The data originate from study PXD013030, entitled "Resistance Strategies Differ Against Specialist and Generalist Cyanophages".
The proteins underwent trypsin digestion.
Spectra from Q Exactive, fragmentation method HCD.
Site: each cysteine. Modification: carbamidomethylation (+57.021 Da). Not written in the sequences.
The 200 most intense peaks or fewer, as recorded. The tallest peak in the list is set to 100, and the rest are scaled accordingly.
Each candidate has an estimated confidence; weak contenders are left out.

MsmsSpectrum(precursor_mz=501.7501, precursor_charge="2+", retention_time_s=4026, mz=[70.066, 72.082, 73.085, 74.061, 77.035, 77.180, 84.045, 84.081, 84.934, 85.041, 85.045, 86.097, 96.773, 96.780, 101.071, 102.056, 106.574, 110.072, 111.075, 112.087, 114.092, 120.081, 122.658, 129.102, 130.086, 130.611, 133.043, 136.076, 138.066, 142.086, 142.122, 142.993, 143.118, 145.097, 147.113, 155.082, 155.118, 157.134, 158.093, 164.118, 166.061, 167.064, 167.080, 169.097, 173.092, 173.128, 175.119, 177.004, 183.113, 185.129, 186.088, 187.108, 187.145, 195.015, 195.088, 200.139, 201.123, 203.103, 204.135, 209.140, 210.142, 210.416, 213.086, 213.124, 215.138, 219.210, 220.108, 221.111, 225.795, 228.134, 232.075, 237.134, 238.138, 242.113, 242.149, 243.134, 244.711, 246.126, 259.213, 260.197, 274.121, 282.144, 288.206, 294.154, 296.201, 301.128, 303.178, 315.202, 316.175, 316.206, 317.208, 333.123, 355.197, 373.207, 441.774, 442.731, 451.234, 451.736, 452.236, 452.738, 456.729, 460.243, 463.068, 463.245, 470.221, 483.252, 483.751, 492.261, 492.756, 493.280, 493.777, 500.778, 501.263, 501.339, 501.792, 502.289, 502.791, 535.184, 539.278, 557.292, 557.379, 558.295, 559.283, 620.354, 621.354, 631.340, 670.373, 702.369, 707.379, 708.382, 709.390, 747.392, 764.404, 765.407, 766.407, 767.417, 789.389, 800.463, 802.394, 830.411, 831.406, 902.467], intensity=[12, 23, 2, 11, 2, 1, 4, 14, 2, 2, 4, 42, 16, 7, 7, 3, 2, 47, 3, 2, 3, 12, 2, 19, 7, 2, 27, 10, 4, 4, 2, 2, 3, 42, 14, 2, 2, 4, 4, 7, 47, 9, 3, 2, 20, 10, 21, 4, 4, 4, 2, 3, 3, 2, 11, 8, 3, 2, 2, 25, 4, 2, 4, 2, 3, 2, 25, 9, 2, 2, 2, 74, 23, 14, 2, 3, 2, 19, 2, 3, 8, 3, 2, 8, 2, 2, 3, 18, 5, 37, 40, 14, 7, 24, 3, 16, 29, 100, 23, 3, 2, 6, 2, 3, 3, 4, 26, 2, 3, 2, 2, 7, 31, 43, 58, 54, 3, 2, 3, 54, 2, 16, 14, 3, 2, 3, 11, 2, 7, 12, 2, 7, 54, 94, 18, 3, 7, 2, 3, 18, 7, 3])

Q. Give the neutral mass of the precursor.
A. Evaluating 2 × (m/z − 1.00728) gives 1001.486 Da.

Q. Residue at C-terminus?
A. Lysine, symbol K.

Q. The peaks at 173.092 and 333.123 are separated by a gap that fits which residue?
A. A difference of 160.031 is observed; it matches cysteine (C) with carbamidomethylation, residue mass 160.031.

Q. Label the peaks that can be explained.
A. {"70.066": "imm P", "74.061": "a1", "84.045": "imm E-H2O", "84.081": "imm K-NH3", "86.097": "imm L/I", "102.056": "imm E", "129.102": "y1-H2O", "130.086": "y1-NH3", "133.043": "imm C(cam)", "145.097": "a2", "147.113": "y1", "155.082": "b2-H2O", "173.092": "b2", "282.144": "PSP internal", "333.123": "b3", "355.197": "y3-H2O", "373.207": "y3", "460.243": "y4", "539.278": "y5-H2O", "557.292": "y5", "558.295": "y5+i", "670.373": "y6", "830.411": "y7"}

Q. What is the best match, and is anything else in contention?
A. {"TACIPSPEK": "99%"}

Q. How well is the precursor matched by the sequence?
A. Referenced to the computed m/z of 501.7499, the error is +0.5 ppm.

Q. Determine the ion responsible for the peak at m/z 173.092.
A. m/z 173.092: b2, the first 2 residues (TA), charge 1+.

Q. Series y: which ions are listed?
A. y1, y3, y4, y5, y6 and y7.